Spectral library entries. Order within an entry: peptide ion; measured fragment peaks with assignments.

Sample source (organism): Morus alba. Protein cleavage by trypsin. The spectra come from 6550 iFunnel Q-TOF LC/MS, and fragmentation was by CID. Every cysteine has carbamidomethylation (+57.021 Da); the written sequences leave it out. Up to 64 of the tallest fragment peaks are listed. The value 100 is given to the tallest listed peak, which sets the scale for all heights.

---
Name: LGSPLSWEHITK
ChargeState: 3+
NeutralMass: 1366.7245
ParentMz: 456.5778
mz_array: [86.096, 129.102, 627.823, 555.795, 487.296, 171.111, 359.239, 185.088, 70.064, 110.071, 140.067, 101.070, 215.135, 450.732, 450.562, 136.075, 258.141, 435.882, 533.925, 72.081, 99.059, 371.535, 423.540, 441.537, 765.318, 362.695, 444.909, 183.145, 393.875, 629.368, 599.308, 450.192, 450.922, 405.169, 554.785, 210.075, 490.748, 424.734, 694.294, 498.308, 559.330, 609.820, 371.200, 620.818, 369.160, 437.256, 504.718, 370.524, 274.659, 558.333, 60.045, 102.052, 70.029, 1013.532, 421.883, 184.116, 222.078, 900.458, 430.274, 636.264, 809.349, 225.106, 452.467, 138.088]
intensity_array: [100, 39, 31, 28, 28, 27, 21, 20, 17, 16, 16, 15, 14, 14, 13, 13, 13, 12, 12, 12, 12, 12, 12, 12, 12, 12, 12, 11, 11, 11, 11, 11, 11, 10, 10, 10, 10, 10, 10, 10, 10, 10, 9, 9, 9, 9, 9, 9, 9, 8, 8, 8, 8, 8, 8, 8, 8, 8, 8, 7, 7, 7, 7, 7]
ann: ["imm(L/I)", "y1-H2O", "y11++", "y9++", null, "b2", null, null, "imm(P)", "imm(H)", null, null, null, "y7++", null, null, "b3", null, null, null, null, null, null, null, null, null, null, null, null, null, "y10++", null, null, null, null, null, null, null, null, "y4", null, null, null, null, null, null, null, null, null, null, "imm(S)", null, null, "y8", null, null, null, "y7", null, null, null, null, null, null]
Confidence: 90%

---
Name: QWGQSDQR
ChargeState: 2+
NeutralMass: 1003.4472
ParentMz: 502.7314
mz_array: [494.227, 493.726, 690.314, 303.179, 505.237, 372.165, 574.214, 186.090, 108.061, 298.117, 158.067, 476.696, 673.285, 287.154, 667.253, 488.235, 259.136, 336.659, 293.106, 420.693, 271.125, 418.203, 467.691, 797.282, 616.263, 315.147, 483.204, 130.067, 485.703, 216.007, 84.082, 296.127, 622.098, 227.114, 860.244, 443.253, 168.100, 351.091, 101.070, 130.094, 633.293, 453.742, 460.288, 514.582, 674.304, 459.198, 485.110, 185.126, 454.106, 496.574, 255.108, 684.264, 198.119, 296.103, 456.199, 493.877, 298.513, 217.279, 291.048, 570.219, 373.178, 143.084, 407.119, 147.117]
intensity_array: [100, 95, 73, 68, 54, 42, 39, 36, 36, 33, 33, 30, 30, 27, 27, 27, 26, 25, 25, 25, 25, 24, 22, 22, 22, 22, 21, 21, 21, 20, 20, 19, 18, 18, 17, 17, 17, 17, 16, 16, 16, 15, 15, 15, 15, 14, 13, 13, 13, 12, 12, 12, 12, 11, 11, 11, 10, 10, 10, 10, 10, 10, 9, 9]
ann: ["prec-H2O++ 13C", "prec-H2O++", "y6", "y2", "y4", "b3", null, null, null, "b2-NH3", null, null, "y6-NH3", null, null, null, null, "y6-H2O++", null, null, null, "y3", null, null, "y5-NH3", "b2", null, null, null, null, null, null, null, null, null, null, null, null, "a1", null, "y5", null, null, null, null, "int(WGQS)", null, null, null, null, null, "b6-H2O", null, null, null, null, null, null, null, null, null, null, null, null]
Confidence: 99%

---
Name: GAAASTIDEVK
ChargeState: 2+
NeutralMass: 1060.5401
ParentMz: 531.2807
mz_array: [72.082, 791.405, 200.102, 129.067, 271.140, 521.794, 862.446, 155.082, 522.279, 286.151, 704.381, 243.140, 147.112, 603.328, 375.221, 522.762, 272.132, 396.207, 101.073, 129.103, 516.022, 933.492, 458.245, 963.474, 331.173, 495.121, 288.205, 549.232, 478.122, 439.766, 776.373, 514.570, 143.082, 112.086, 115.086, 224.099, 376.216, 467.244, 187.141, 522.791, 100.076, 626.297, 514.249, 422.715, 387.200, 502.315, 716.334, 402.629, 418.262, 127.947, 481.726, 406.169, 513.778, 358.169, 388.172, 201.125, 461.237, 245.074, 725.164, 816.374, 281.156, 755.382, 223.107, 291.980]
intensity_array: [100, 89, 88, 85, 73, 54, 47, 46, 45, 44, 44, 40, 38, 37, 35, 31, 30, 29, 28, 25, 24, 24, 24, 24, 24, 22, 21, 21, 20, 20, 20, 20, 19, 19, 19, 18, 17, 17, 16, 16, 15, 15, 14, 14, 14, 14, 14, 13, 13, 13, 12, 12, 12, 12, 12, 12, 12, 12, 12, 11, 11, 11, 11, 10]
ann: ["imm(V)", "y7", "b3", "b2", "b4", null, "y8", null, "prec-H2O++", null, "y6", null, "y1", "y5", "y3", "prec-NH3++", null, "y7++", "a2", "y1-H2O", null, "y9", "y9-H2O++", null, null, null, null, null, null, null, null, null, "int(AA)", null, "int(AA-CO)", null, null, "y9++", null, null, null, null, null, "y8-H2O++", "y7-H2O++", null, null, null, null, null, null, null, null, "b5", null, null, null, "int(DE)", null, "b9", null, null, null, null]
Confidence: 99%

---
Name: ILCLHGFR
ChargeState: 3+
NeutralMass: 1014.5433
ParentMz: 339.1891
mz_array: [86.096, 451.735, 395.197, 72.081, 193.639, 300.695, 271.696, 297.654, 193.142, 516.278, 199.180, 629.340, 131.118, 330.205, 299.688, 274.118, 452.746, 457.680, 396.188, 355.185, 136.072, 241.111, 524.260, 227.179, 379.205, 322.404, 327.814, 246.125, 257.095, 496.248, 240.912, 280.001, 279.863, 477.228, 250.929, 136.002, 380.820, 514.374, 411.180, 441.167, 133.042, 261.152, 181.138, 300.197, 321.111, 123.111, 130.101, 435.135, 233.503, 200.371, 789.392, 308.166, 456.706, 240.065, 177.098, 453.316, 300.363, 175.121, 218.130, 257.875, 630.352, 86.296, 274.869, 285.003]
intensity_array: [100, 70, 39, 35, 26, 25, 14, 14, 13, 13, 13, 11, 11, 10, 9, 9, 8, 8, 8, 8, 8, 8, 7, 7, 7, 6, 6, 6, 6, 6, 6, 5, 5, 5, 5, 5, 5, 5, 5, 4, 4, 4, 4, 4, 4, 4, 4, 4, 4, 3, 3, 3, 3, 3, 3, 3, 3, 3, 3, 2, 2, 2, 2, 2]
ann: ["imm(L/I)", "y7++", "y6++", null, null, null, null, null, null, null, "a2", "y5", null, null, null, null, null, null, null, null, null, null, null, "b2", "y3", null, null, null, null, null, null, null, null, null, null, null, null, null, "int(CLH)", null, null, null, null, null, null, null, null, null, null, null, "y6", null, null, null, null, null, null, "y1", null, null, null, null, null, null]
Confidence: 95%